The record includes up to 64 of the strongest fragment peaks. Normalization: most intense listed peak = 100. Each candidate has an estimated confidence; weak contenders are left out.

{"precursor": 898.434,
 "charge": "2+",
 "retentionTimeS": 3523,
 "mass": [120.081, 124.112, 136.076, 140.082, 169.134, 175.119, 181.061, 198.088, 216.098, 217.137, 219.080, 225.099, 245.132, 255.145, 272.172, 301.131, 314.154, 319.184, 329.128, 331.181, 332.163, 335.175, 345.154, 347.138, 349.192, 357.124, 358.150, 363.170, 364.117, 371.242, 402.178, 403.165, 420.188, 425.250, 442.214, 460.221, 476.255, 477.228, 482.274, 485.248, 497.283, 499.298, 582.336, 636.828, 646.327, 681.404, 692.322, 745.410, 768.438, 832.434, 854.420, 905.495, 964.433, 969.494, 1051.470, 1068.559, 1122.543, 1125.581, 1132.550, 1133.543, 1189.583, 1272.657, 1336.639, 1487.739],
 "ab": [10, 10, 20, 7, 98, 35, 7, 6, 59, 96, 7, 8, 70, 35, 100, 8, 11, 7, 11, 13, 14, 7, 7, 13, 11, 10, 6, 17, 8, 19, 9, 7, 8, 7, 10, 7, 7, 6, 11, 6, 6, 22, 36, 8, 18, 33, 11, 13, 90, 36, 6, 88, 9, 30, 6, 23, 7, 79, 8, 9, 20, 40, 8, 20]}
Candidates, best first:
  LMSQFGYHSVM[+15.9949]QVPR (confident)
Mods: oxidation on M11; Molecular formula: C79H122N22O22S2; Share of listed intensity explained: 81%; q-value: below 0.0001; Species: Proteus mirabilis; Order not fixed by the main ion series: L1-M2
Peak labels: 272.172 -> y2, 217.137 -> a2, 768.438 -> y7-CH4SO, 905.495 -> y8-CH4SO, 1125.581 -> y10-CH4SO, 245.132 -> b2, 216.098 -> internal-SQ, 1272.657 -> y11-CH4SO, 832.434 -> y7, 582.336 -> y5-CH4SO, 255.145 -> y2-NH3, 175.119 -> y1, 681.404 -> y6-CH4SO, 969.494 -> y8, 1068.559 -> y9-CH4SO, 499.298 -> y4, 136.076 -> imm. Y, 1487.739 -> y13-CH4SO, 1189.583 -> y10, 371.242 -> y3, 646.327 -> y5, 332.163 -> b3, 745.410 -> y6, 347.138 -> internal-MSQ, 314.154 -> b3-H2O, 329.128 -> internal-MSQ-H2O, 482.274 -> y4-NH3, 442.214 -> b4-H2O, 120.081 -> imm. F, 964.433 -> b8, 1133.543 -> y9 M+1, 1132.550 -> y9, 301.131 -> internal-YH, 225.099 -> internal-HS, 420.188 -> internal-SQFG, 1336.639 -> y11, 219.080 -> internal-MS, 460.221 -> b4, 198.088 -> internal-SQ-H2O, 358.150 -> internal-GYH, 485.248 -> y8²⁺, 1051.470 -> b9

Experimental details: Species listed for the study: Candida albicans and Proteus mirabilis HI4320. Experimental condition: strain: HI4320; medium: KBM cell culture medium; treatment: none (unconditioned medium); time: 5 h. The proteins were cleaved with trypsin. Data acquired on Q Exactive HF.